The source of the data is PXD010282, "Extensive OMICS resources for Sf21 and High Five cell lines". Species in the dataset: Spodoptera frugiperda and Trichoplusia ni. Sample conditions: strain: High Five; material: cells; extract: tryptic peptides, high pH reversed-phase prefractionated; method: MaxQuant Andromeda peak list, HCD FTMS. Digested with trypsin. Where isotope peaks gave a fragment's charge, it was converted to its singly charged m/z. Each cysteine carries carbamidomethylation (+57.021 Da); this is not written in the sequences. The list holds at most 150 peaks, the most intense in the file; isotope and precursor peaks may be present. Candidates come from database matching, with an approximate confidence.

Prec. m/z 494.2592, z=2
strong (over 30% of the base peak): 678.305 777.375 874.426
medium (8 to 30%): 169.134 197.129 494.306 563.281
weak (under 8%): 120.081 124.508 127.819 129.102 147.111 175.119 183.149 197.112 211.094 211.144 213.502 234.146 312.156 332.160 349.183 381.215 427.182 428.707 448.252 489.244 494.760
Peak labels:
* 175.119 = y1
* 349.183 = y3
* 448.252 = y4
* 563.281 = y5
* 678.305 = y6
* 777.375 = y7
* 874.426 = y8
* 211.144 = b2
* 332.160 = y3-NH3
* 183.149 = a2
* 169.134 = internal PV-CO
* 197.129 = internal PV
* 312.156 = internal PVD
* 427.182 = internal PVDD
Best candidate: IPVDDVSSR
Probability: 0.99
Chemical formula: C41H70N12O16
Calculated monoisotopic mass: 986.5033 Da
Mass error: +0.6 ppm
Bonds covered: 7 of 8
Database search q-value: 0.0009
Residues whose order the peaks leave open: none